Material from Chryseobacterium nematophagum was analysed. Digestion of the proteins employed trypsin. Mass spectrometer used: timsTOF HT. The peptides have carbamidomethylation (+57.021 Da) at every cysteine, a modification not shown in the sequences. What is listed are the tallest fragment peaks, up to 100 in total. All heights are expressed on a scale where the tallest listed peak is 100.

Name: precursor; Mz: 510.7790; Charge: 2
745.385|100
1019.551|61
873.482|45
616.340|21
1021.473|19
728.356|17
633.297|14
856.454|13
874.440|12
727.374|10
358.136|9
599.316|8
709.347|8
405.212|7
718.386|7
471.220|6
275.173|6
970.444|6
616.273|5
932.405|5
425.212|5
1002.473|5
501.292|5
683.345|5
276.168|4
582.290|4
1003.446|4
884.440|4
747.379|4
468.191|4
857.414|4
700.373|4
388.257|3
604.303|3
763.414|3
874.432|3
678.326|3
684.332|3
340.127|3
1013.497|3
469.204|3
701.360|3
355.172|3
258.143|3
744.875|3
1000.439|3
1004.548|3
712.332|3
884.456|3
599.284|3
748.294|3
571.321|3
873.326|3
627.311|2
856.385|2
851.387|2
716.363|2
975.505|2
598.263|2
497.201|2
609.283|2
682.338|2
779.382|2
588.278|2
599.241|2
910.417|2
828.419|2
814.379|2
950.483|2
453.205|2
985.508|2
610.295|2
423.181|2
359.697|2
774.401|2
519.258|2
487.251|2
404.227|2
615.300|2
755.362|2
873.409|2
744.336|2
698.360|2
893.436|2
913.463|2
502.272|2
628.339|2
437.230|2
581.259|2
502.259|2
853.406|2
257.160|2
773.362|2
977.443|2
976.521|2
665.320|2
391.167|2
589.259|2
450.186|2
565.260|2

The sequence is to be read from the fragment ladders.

Precursor record: m/z 510.7790 | charge 2+ | neutral mass 1019.543 Da.

y ladder from the C-terminus, baseline water + proton = 19.018:
y2 275.173: +256.155 = a gap that may be K + Q (this step gives no order)
y3 388.257: +113.084 = L/I
y5 616.340: +228.083 = a gap that may be M + P, or N + N (this step gives no order)
y6 745.385: +129.045 = E
y7 873.482: +128.097 = K
What is left from the last y ion to MH+: 147.07 = F

Start at 1.007 (a proton) and follow the b series from the N-terminus:
b2 276.168: +275.161 = a gap that may be F + K (this step gives no order)
b3 405.212: +129.044 = E
b4 519.258: +114.046 = N
b5 633.297: +114.039 = N
b7 874.440: +241.143 = a gap that may be L/I + Q (this step gives no order)
Last b ion to MH+ minus water: 128.10 = K

The complement of y 275.173 lies 128.06 from b 874.440: Q

The match is FKENNIQK (calculated mass 1019.540 Da). Note that the steps do not separate L from I.

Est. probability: 0.99
Matched peaks: 257.160 [y2-18], 258.143 [y2-17], 275.173 [y2], 276.168 [b2], 340.127 [int. ENN-18], 358.136 [int. ENN], 388.257 [y3], 405.212 [b3], 471.220 [int. ENNI], 502.259 [prec-17(2+)], 519.258 [b4], 599.316 [y5-17], 615.300 [b5-18], 616.273 [b5-17], 616.340 [y5], 633.297 [b5], 727.374 [y6-18], 728.356 [y6-17], 745.385 [y6], 856.454 [y7-17], 857.414 [b7-17], 873.482 [y7], 874.440 [b7]